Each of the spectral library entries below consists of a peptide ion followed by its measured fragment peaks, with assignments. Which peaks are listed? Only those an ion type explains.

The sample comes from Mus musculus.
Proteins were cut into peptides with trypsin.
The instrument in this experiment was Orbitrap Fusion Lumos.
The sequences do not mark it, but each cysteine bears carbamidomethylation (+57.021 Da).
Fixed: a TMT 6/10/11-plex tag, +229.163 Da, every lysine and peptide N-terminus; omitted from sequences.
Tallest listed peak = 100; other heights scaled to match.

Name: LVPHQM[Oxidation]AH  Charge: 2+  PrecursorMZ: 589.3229
156.077=75 <y1>
227.114=11 <y2>
230.170=100 <cleaved tag>
310.151=12 <y3-CH4SO>
315.260=11 <a1>
338.721=13 <b4++>
343.254=50 <b1>
402.751=25 <b5++>
414.328=19 <a2>
438.211=10 <y4-CH4SO>
442.322=93 <b2>
476.267=11 <b6++>
539.373=16 <b3>
672.322=11 <y6-CH4SO>
676.435=39 <b4>
804.494=12 <b5>
ID confidence: near certain, 99%

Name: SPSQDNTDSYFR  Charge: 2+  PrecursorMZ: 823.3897
120.081=8 <F immonium>
136.076=21 <Y immonium>
158.093=9 <y1-NH3>
175.119=34 <y1>
230.171=100 <cleaved tag>
289.208=33 <a1>
305.161=14 <y2-NH3>
317.203=32 <b1>
322.187=6 <y2>
428.178=5 <internal PSQD>
501.289=5 <b3>
572.283=51 <y4>
629.347=7 <b4>
744.373=10 <b5>
858.417=4 <b6>
859.420=4 <b6 isotope>
902.400=20 <y7>
1074.492=11 <b8>
1329.575=7 <y11>
ID confidence: near certain, 99%

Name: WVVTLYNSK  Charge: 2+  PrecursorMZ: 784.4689
136.076=4 <Y immonium>
159.092=2 <W immonium>
187.145=2 <internal TL-CO>
199.145=1 <internal VV>
201.124=1 <internal VT>
215.140=2 <internal TL>
230.171=100 <cleaved tag>
282.182=1 <internal VVT-H2O>
300.193=2 <internal VVT>
376.277=13 <y1>
388.256=15 <a1>
416.251=42 <b1>
463.309=12 <y2>
487.325=7 <a2>
515.320=32 <b2>
560.326=1 <y3-NH3>
577.352=14 <y3>
586.393=3 <a3>
614.388=18 <b3>
697.426=6 <b4-H2O>
715.437=16 <b4>
740.417=15 <y4>
810.509=4 <b5-H2O>
828.521=6 <b5>
853.500=7 <y5>
954.548=12 <y6>
991.583=3 <b6>
1053.616=9 <y7>
1105.628=2 <b7>
1152.685=4 <y8>
ID confidence: near certain, 99%

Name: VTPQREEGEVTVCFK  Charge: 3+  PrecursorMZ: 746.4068
120.081=8 <F immonium>
133.043=7 <C(cam) immonium>
173.129=10 <internal VT-CO>
187.072=4 <internal EG>
201.124=6 <internal VT>
226.119=6 <internal PQ>
230.171=100 <cleaved tag>
301.244=25 <a1>
329.239=24 <b1>
376.276=40 <y1>
406.254=8 <b5++>
430.287=35 <b2>
523.345=26 <y2>
535.297=4 <b7++>
628.328=23 <b9++>
655.399=12 <b4>
677.863=6 <b10++>
683.376=43 <y3>
719.381=12 <b11-H2O++>
728.386=13 <b11++>
777.921=5 <b12++>
782.444=19 <y4>
794.473=8 <b5-NH3>
883.491=23 <y5>
904.465=8 <y13++>
923.515=9 <b6-NH3>
954.988=4 <y14++>
982.559=11 <y6>
1052.556=6 <b7-NH3>
1109.581=5 <b8-NH3>
1168.623=10 <y8>
1227.654=6 <a9>
1238.621=8 <b9-NH3>
1255.648=10 <b9>
ID confidence: near certain, 99%

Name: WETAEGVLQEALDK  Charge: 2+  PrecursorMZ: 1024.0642
159.092=3 <W immonium>
230.170=100 <cleaved tag>
376.276=46 <y1>
388.255=5 <a1>
416.249=10 <b1>
491.303=8 <y2>
517.297=9 <a2>
545.292=22 <b2>
604.387=8 <y3>
646.340=14 <b3>
675.425=9 <y4>
717.379=12 <b4>
818.424=4 <a5>
846.421=13 <b5>
903.441=24 <b6>
1002.510=14 <b7>
1045.612=5 <y7>
1372.691=5 <b10>
ID confidence: near certain, 99%